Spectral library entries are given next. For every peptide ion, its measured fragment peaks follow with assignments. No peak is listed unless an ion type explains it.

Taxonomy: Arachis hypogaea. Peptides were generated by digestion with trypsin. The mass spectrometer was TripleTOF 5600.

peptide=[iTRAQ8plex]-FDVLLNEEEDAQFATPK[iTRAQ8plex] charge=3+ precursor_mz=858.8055
> Mz = 451.324; intensity = 76; annotation = y1
> Mz = 452.276; intensity = 29; annotation = b1
> Mz = 548.372; intensity = 83; annotation = y2
> Mz = 567.300; intensity = 100; annotation = b2
> Mz = 638.393; intensity = 25; annotation = a3
> Mz = 649.417; intensity = 13; annotation = y3
> Mz = 666.377; intensity = 62; annotation = b3
> Mz = 720.455; intensity = 21; annotation = y4
> Mz = 779.450; intensity = 38; annotation = b4
> Mz = 892.552; intensity = 22; annotation = b5
> Mz = 1006.589; intensity = 34; annotation = b6
> Mz = 1135.634; intensity = 11; annotation = b7
> Mz = 1246.663; intensity = 13; annotation = b8-18
> Mz = 1264.669; intensity = 26; annotation = b8
P(correct): 99%

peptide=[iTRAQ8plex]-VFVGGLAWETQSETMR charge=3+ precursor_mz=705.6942
> Mz = 159.092; intensity = 100; annotation = imm W
> Mz = 160.093; intensity = 26; annotation = imm W isotope
> Mz = 175.118; intensity = 45; annotation = y1
> Mz = 228.135; intensity = 16; annotation = internal GGL
> Mz = 404.285; intensity = 56; annotation = b1
> Mz = 407.209; intensity = 20; annotation = y3
> Mz = 523.360; intensity = 18; annotation = a2
> Mz = 536.257; intensity = 20; annotation = y4
> Mz = 551.353; intensity = 57; annotation = b2
> Mz = 623.273; intensity = 40; annotation = y5
> Mz = 650.426; intensity = 26; annotation = b3
> Mz = 707.430; intensity = 19; annotation = b4
> Mz = 751.332; intensity = 18; annotation = y6
> Mz = 764.461; intensity = 65; annotation = b5
> Mz = 852.397; intensity = 61; annotation = y7
> Mz = 877.537; intensity = 49; annotation = b6
> Mz = 948.581; intensity = 68; annotation = b7
> Mz = 981.421; intensity = 59; annotation = y8
> Mz = 1167.507; intensity = 39; annotation = y9
> Mz = 1238.548; intensity = 24; annotation = y10
P(correct): 99%